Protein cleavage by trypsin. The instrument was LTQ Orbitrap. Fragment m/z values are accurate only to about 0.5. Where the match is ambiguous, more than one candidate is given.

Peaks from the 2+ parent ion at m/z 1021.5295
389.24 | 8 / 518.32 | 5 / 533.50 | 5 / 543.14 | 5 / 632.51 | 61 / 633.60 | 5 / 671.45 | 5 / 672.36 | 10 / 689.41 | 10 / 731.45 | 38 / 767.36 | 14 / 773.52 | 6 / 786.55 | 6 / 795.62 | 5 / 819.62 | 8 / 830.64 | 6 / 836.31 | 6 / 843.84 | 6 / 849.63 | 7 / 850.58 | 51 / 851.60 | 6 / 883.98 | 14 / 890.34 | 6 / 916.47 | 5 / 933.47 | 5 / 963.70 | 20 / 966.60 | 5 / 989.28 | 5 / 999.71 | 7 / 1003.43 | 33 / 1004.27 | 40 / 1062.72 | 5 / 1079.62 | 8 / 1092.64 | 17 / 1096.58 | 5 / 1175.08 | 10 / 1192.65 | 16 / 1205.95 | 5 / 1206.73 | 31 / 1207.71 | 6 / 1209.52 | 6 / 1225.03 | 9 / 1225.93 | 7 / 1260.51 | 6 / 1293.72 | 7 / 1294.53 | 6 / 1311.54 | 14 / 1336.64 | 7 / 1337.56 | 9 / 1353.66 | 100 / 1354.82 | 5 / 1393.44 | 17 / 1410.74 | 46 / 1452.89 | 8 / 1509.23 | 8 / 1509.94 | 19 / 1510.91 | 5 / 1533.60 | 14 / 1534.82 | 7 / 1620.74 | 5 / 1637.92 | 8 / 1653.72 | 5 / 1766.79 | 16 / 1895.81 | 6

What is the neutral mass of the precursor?
2041.044 Da = 2 × (m/z − 1.00728).

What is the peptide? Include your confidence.
FQEQGVFNEILVNEIEK[+6.0201] - 99%

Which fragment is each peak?
y11+ 1353.66; y7+ 850.58; y10+ 1206.73; y8+ 963.70; y13+ 1509.94; y9+ 1092.64; b10+ 1192.65; y15+ 1766.79; y15++ 883.98; b6-NH3+ 672.36; b6+ 689.41; y14+ 1637.92; b9+ 1079.62; y12+ 1452.89; y7+ isotope 851.60; b7+ 836.31; y10+ isotope 1207.71; b8-NH3+ 933.47; b6-H2O+ 671.45; y11+ isotope 1354.82; y13+ isotope 1510.91

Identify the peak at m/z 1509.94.
m/z: 1509.94 | Ion: y13+ | Description: the last 13 residues (GVFNEILVNEIEK), charge 1+